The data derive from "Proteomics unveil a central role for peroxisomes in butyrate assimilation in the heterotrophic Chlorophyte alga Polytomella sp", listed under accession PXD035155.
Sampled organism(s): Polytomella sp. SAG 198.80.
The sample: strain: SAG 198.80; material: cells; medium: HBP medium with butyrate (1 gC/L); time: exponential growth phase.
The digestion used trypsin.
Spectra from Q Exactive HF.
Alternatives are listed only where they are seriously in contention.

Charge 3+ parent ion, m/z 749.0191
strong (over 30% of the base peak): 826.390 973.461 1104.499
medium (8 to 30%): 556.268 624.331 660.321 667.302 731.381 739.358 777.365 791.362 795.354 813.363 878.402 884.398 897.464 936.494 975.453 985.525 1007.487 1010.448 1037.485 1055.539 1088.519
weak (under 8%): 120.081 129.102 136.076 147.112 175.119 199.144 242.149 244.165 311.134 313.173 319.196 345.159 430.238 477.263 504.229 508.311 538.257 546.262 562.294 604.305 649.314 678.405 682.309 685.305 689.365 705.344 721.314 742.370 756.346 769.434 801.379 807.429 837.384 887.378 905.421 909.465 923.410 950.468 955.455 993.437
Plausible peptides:
* EAQLNEAGAGSIMFSDFGTTAK | 99%
Elemental formula: C96H149N25O35S | Precursor mass error: -0.6 ppm | Bonds covered: 13 of 21 | Neutral mass: 2244.035 Da | Residues whose order the peaks leave open: E1-N5, G10-I12, G18-T19, T20-A21
Interpreted peaks: 120.081 -> immonium F, 129.102 -> y1-18, 147.112 -> y1, 242.149 -> internal QL, 311.134 -> b3-18, 319.196 -> y3, 477.263 -> y5, 538.257 -> b5-18, 556.268 -> b5, 624.331 -> y6, 667.302 -> b6-18, 685.305 -> b6, 739.358 -> y7, 756.346 -> b7, 795.354 -> b8-18, 813.363 -> b8, 826.390 -> y8, 884.398 -> b9, 923.410 -> b10-18, 955.455 -> y9-18, 973.461 -> y9, 1010.448 -> b11-18, 1104.499 -> y10